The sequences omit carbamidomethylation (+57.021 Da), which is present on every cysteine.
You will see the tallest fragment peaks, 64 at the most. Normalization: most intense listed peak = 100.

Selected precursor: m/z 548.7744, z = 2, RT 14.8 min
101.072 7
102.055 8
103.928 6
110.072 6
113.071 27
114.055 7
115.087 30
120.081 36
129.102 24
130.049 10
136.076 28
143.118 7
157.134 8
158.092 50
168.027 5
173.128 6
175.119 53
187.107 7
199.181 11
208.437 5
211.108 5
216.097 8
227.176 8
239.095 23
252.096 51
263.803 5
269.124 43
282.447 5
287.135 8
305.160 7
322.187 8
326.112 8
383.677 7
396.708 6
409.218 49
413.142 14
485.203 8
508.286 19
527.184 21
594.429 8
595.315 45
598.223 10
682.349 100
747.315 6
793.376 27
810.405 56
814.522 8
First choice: [Carbamyl]-SRQSSVSFR
Confidence: fairly high, 90%
Modified residues: carbamylation on the N-terminus
Molecular formula: C44H73N17O16
Theoretical neutral mass: 1095.5421 Da
Precursor mass error: -7.2 ppm
Precursor neutral mass: 1095.534 Da
Order not shown by the fragments: S1-R2
Fragment matches: 101.072 Q immonium; 120.081 F immonium; 158.092 y(1)-NH3; 175.119 y(1); 187.107 int SV; 216.097 int QS; 305.160 y(2)-NH3; 322.187 y(2); 409.218 y(3); 485.203 b(4)-NH3; 508.286 y(4); 595.315 y(5); 682.349 y(6); 793.376 y(7)-NH3; 810.405 y(7)

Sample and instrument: The biological material was derived from Homo sapiens. Digestion: trypsin. Fragmentation technique: HCD.